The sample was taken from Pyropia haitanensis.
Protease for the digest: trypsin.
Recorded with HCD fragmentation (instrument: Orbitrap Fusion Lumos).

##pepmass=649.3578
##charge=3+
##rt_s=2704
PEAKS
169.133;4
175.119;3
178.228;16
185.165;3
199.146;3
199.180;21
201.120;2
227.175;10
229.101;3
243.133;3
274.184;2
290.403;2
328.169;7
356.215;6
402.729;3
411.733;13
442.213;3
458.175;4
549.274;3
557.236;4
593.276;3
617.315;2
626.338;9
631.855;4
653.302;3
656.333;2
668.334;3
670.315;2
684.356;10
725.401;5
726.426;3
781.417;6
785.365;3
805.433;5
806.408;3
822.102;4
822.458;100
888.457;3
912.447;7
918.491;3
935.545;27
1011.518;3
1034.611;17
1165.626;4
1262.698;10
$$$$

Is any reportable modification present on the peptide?
No, none to report.

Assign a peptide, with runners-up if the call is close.
LLEVDNPMVIPVNTHVR
Estimated confidence: high, 99%

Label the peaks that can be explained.
175.12: y1+; 274.18: y2+; 626.34: y5+; 725.40: y6+; 822.46: y7+; 411.73: y7++; 935.55: y8+; 1034.61: y9+; 1262.70: y11+; 631.86: y11++; 227.18: b2+; 356.22: b3+; 684.36: b6+; 781.42: b7+; 912.45: b8+; 1011.52: b9+; 805.43: y7-NH3+; 402.73: y7-H2O++; 199.18: a2+; 229.10: internal-PM; 243.13: internal-LE; 328.17: internal-PMV; 442.21: internal-NPMV; 549.27: internal-PVNTH

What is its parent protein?
Cytochrome c oxidase subunit 2 (cox2, I0B716, Pyropia yezoensis), residues 159 to 175; it is shared, with other genes numbering 1.

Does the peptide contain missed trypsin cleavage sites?
It has none.